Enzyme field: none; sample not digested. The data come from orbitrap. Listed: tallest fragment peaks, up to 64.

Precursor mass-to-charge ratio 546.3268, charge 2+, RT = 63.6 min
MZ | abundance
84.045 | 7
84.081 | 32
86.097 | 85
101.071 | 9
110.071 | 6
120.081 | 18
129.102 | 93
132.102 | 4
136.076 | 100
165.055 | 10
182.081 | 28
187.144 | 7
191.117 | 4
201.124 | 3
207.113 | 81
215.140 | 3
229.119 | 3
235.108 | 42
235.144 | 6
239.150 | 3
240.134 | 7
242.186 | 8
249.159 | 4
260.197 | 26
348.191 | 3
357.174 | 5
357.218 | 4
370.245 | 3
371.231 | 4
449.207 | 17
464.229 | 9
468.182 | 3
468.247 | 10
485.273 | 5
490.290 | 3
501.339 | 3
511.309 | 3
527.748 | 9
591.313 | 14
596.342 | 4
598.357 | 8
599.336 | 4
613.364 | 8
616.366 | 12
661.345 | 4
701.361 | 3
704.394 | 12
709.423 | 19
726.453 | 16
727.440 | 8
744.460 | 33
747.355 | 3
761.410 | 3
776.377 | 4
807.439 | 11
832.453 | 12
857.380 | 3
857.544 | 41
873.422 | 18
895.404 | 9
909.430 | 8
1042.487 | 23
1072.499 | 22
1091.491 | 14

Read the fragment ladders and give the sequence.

Since the precursor at m/z 546.3268 has charge 2+, its neutral mass is 1090.639 Da.

Beginning at water plus a proton (19.018), read the y ions from the C-terminus:
y1 132.102: +113.084 = L/I
y2 260.197: +128.095 = K
y4 501.339: +241.142 = a gap that may be L/I + Q (this step gives no order)
y5 616.366: +115.027 = D
y6 744.460: +128.094 = K
y7 857.544: +113.084 = L/I
Final y -> MH+: 234.10 = a gap that may be A + Y, or F + S, or H + P (this step gives no order)

Here is the b series, read from the N-terminus and starting from a proton (1.007):
b2 235.108: +234.101 = a gap that may be A + Y, or F + S, or H + P (this step gives no order)
b3 348.191: +113.083 = L/I
b5 591.313: +243.122 = a gap that may be D + K, or R + S (this step gives no order)
b6 704.394: +113.081 = L/I
b7 832.453: +128.059 = Q
MH+ less water exceeds the last b ion by 241.18, corresponding to a gap that may be K + L/I (this step gives no order)

What the steps support is [234.101 Da]LKDLQKL; they leave the rest open. Any L could be I.

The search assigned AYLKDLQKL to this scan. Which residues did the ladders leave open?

234.101 Da is AY, whose residues add up to 234.100.
The whole peptide comes to 1090.639 Da, against 1090.639 measured.

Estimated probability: 99%
Matched peaks: 84.05 imm Q-NH3, 84.08 imm K-NH3, 86.10 imm L/I, 101.07 imm Q, 132.10 y1+, 136.08 imm Y, 201.12 internal-DL-CO, 207.11 a2+, 229.12 internal-DL, 235.11 b2+, 242.19 y2-H2O+, 260.20 y2+, 348.19 b3+, 357.17 internal-DLQ, 370.25 y3-H2O+, 371.23 y3-NH3+, 485.27 internal-KDLQ, 501.34 y4+, 591.31 b5+, 598.36 y5-H2O+, 599.34 y5-NH3+, 616.37 y5+, 704.39 b6+, 726.45 y6-H2O+, 727.44 y6-NH3+, 744.46 y6+, 832.45 b7+, 857.54 y7+